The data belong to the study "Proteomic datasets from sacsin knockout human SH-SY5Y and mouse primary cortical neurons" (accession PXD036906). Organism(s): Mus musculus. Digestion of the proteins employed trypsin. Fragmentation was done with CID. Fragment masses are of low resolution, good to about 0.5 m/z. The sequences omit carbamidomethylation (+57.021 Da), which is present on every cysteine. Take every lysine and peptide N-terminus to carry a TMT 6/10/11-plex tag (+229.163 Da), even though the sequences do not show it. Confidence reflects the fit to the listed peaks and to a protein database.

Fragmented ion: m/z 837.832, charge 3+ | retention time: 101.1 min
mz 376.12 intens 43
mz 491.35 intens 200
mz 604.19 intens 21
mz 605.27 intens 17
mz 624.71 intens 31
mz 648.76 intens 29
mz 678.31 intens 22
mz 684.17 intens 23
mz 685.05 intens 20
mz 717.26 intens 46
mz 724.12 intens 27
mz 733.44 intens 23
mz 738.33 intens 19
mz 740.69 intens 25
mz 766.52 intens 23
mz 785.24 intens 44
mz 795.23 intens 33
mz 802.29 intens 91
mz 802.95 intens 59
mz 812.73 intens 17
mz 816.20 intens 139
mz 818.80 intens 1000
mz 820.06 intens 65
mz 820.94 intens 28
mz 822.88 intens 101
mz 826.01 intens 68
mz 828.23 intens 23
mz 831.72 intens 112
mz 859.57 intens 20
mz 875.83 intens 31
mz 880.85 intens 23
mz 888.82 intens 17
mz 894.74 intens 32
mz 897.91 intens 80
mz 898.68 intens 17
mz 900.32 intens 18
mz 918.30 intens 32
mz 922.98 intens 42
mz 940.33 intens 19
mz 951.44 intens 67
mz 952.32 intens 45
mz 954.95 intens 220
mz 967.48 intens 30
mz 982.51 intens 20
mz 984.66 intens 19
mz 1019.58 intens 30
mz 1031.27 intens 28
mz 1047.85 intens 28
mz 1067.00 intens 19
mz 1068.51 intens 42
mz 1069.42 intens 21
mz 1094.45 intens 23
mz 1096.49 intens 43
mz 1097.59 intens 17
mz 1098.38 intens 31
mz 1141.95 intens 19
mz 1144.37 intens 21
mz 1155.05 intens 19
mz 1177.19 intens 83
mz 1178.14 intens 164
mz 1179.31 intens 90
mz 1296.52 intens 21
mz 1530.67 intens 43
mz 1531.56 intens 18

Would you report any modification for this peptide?
No.

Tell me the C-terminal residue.
K = lysine.

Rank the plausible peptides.
STWIGGSILASLDTFKK
Match confidence: 0.99
Other candidates: none in contention

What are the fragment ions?
376.12 = y1, 733.44 = y2, 491.35 = y4(2+), 1096.49 = y5, 1296.52 = y7, 648.76 = y7(2+), 897.91 = y13(2+), 954.95 = y14(2+), 604.19 = b3, 717.26 = b4, 918.30 = b7, 1530.67 = b13, 816.20 = b14(2+), 1068.51 = b16(2+), 880.85 = b15-H2O(2+), 831.72 = precursor-H2O(3+), 1097.59 = y5 M+1, 1531.56 = b13 M+1

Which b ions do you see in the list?
b3, b4, b7, b13, b14 and b16.